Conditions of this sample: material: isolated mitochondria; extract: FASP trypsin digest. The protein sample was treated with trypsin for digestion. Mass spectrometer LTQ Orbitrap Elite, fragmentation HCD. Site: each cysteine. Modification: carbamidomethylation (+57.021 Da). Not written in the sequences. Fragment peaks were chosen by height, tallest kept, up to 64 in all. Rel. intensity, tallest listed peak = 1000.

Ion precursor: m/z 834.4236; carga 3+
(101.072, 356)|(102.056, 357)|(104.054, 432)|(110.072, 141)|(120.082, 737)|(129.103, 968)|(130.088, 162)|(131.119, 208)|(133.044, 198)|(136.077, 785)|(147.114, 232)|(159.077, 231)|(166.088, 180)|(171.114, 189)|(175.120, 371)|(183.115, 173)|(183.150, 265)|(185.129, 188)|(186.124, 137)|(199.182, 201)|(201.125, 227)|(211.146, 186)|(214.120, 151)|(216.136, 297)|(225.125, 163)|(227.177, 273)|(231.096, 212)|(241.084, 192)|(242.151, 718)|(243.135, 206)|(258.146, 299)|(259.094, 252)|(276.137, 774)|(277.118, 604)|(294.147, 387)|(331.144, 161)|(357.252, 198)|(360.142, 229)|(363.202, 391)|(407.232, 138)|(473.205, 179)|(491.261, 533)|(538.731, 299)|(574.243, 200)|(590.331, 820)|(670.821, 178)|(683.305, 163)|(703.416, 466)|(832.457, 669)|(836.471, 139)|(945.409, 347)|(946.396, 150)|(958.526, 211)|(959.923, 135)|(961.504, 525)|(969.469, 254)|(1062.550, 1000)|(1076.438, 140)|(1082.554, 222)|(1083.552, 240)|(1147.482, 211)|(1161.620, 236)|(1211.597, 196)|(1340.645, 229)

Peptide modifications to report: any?
The answer is no.

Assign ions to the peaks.
175.12 = y1 +R, 363.20 = y3 +ST, 491.26 = y4 +Q, 590.33 = y5 +V, 703.42 = y6 +I, 832.46 = y7 +E, 961.50 = y8 +E, 1062.55 = y9 +T, 1161.62 = y10 +V, 216.14 = b2 +SK, 969.47 = b9, 1082.55 = b10 +L, 1211.60 = b11 +E, 1340.65 = b12 +E, 670.82 = b12++, 360.14 = internal-TEE, 683.31 = internal-PLNEND, 101.07 = immonium Q, 102.06 = immonium E, 1083.55 = b10 isotope

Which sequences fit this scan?
SKPLNENDALEEVTEEIVQSTR
Match confidence: firm, 99%

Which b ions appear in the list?
b2, b9, b10, b11 and b12.

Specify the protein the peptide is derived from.
Mitochondrial fusion and transport protein UGO1 (CAALFM_C504170WA, A0A1D8PNW6), residues 348 to 369.